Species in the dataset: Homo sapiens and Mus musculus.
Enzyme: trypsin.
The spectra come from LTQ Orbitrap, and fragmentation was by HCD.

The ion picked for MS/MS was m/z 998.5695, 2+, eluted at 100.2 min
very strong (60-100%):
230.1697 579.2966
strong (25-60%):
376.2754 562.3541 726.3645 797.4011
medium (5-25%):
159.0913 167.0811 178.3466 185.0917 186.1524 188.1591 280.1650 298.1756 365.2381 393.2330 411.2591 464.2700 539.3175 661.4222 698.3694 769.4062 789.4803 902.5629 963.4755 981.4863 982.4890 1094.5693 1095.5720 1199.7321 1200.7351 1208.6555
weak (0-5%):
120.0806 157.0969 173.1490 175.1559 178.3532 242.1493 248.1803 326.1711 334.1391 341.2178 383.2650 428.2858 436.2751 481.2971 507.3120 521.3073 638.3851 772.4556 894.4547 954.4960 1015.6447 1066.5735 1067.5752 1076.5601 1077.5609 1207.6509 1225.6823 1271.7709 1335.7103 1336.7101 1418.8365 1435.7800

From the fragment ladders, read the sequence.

With a charge of 2+, the precursor at m/z 998.5695 amounts to 1995.124 Da as a neutral molecule.

Starting from water plus a proton (19.018), the y series reads from the C-terminus:
y1 376.2754: +357.2576 = K(+229.16)
y2 562.3541: +186.0787 = W
y3 661.4222: +99.0681 = V
y4 789.4803: +128.0581 = Q
y5 902.5629: +113.0826 = L/I
y6 1015.6447: +113.0818 = L/I
y8 1199.7321: +184.0874 = possibly P + S
MH+ - last y ion: 796.40 = an unread stretch

Stepping through the b ions from the N-terminus, beginning from a proton (1.007):
b1 393.2330: +392.2257 = Y with the terminal +229.16
b2 464.2700: +71.0370 = A
b3 579.2966: +115.0266 = D
b4 726.3645: +147.0679 = F
b5 797.4011: +71.0366 = A
b6 894.4547: +97.0536 = P
b7 981.4863: +87.0316 = S
b8 1094.5693: +113.0830 = L/I
b9 1207.6509: +113.0816 = L/I
b10 1335.7103: +128.0594 = Q
Gap between the last b ion and the whole peptide (MH+, less water): 642.41 = an unread stretch

The peptide matched here is [TMT6plex]-YADFAPSLLQVWK[TMT6plex]; its mass is calculated as 1995.124 Da. These steps cannot tell L from I.

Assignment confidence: confident
What each peak is: 376.28 = y1, 562.35 = y2, 661.42 = y3, 789.48 = y4, 902.56 = y5, 1015.64 = y6, 1199.73 = y8, 393.23 = b1, 464.27 = b2, 579.30 = b3, 726.36 = b4, 797.40 = b5, 894.45 = b6, 981.49 = b7, 1094.57 = b8, 1207.65 = b9, 1335.71 = b10, 772.46 = y4-17, 963.48 = b7-18, 1076.56 = b8-18, 365.24 = a1, 436.28 = a2, 698.37 = a4, 769.41 = a5, 1066.57 = a8, 157.10 = internal PS-28, 167.08 = internal PS-18, 185.09 = internal PS, 242.15 = internal LQ, 280.17 = internal PSL-18, 298.18 = internal PSL, 334.14 = internal ADF, 341.22 = internal LQV, 411.26 = internal PSLL, 539.32 = internal PSLLQ, 638.39 = internal PSLLQV, 120.08 = immonium F, 159.09 = immonium W, 230.17 = whole tag, 982.49 = b7 13C, 1067.58 = a8 13C, 1077.56 = b8-18 13C, 1095.57 = b8 13C, 1200.74 = y8 13C, 1208.66 = b9 13C, 1336.71 = b10 13C